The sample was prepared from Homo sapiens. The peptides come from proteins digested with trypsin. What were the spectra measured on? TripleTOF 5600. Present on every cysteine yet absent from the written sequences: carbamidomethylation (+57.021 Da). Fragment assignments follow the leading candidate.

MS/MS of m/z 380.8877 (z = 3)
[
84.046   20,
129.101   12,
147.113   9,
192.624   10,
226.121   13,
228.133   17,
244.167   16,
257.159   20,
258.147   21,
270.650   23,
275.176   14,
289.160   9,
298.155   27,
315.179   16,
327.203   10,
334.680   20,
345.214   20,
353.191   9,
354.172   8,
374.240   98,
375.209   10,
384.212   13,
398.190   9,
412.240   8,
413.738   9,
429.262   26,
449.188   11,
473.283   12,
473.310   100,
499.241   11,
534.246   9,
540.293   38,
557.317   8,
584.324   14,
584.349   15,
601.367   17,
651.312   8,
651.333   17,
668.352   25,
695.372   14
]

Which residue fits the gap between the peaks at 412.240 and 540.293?
Delta = 128.053; match: glutamine (Q) (residue mass 128.059).

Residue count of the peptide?
A total of 9 residues.

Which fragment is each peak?
84.046 imm. Q-NH3 | 129.101 y1-H2O | 147.113 y1 | 228.133 int QV | 257.159 y2-H2O | 258.147 y2-NH3 | 270.650 b4++ | 298.155 b2-NH3 | 315.179 b2 | 327.203 int QVV | 334.680 b5++ | 374.240 y3 | 375.209 precursor-NH3+++ | 384.212 b6++ | 412.240 b3 | 413.738 y7++ | 473.310 y4 | 540.293 b4 | 601.367 y5 | 651.333 b5-NH3 | 668.352 b5

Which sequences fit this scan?
KWPQQVVQK
Match confidence: 0.99

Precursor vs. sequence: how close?
Calc. m/z 380.8890, error -3.4 ppm.

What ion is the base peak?
m/z 473.310, ion y4, the last 4 residues (VVQK), charge 1+.